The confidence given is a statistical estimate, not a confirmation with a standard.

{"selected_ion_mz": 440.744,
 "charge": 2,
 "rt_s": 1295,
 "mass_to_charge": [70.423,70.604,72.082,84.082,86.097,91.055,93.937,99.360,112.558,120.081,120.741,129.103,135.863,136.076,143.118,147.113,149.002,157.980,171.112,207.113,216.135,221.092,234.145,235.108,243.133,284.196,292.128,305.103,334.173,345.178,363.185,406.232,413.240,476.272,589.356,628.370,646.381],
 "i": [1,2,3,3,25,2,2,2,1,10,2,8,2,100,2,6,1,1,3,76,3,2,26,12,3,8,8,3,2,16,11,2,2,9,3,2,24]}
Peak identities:
147.113 → y1
234.145 → y2
363.185 → y3
476.272 → y4
589.356 → y5
646.381 → y6
235.108 → b2
292.128 → b3
129.103 → y1-H2O
216.135 → y2-H2O
345.178 → y3-H2O
628.370 → y6-H2O
207.113 → a2
143.118 → internal GL-CO
171.112 → internal GL
221.092 → internal YG
243.133 → internal IE
284.196 → internal GLI
413.240 → internal GLIE
84.082 → immonium K-NH3
86.097 → immonium L/I
136.076 → immonium Y
Likeliest peptide: AYGLIESK
Posterior probability: 0.99
PTMs: none; Theoretical neutral mass: 879.4702 Da; Intensity explained: 91%; Bond coverage: 6 of 7; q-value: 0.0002; Neutral mass: 879.473 Da; Order taken from the database: A1-Y2

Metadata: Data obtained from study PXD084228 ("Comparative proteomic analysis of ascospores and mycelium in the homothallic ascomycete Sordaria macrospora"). The sample under study is from Sordaria macrospora. Recorded for this sample: genotype: wild type; medium: SWG medium. Enzymatic digestion was performed using trypsin. For these measurements the instrument was Q Exactive HF and fragmentation was done by HCD.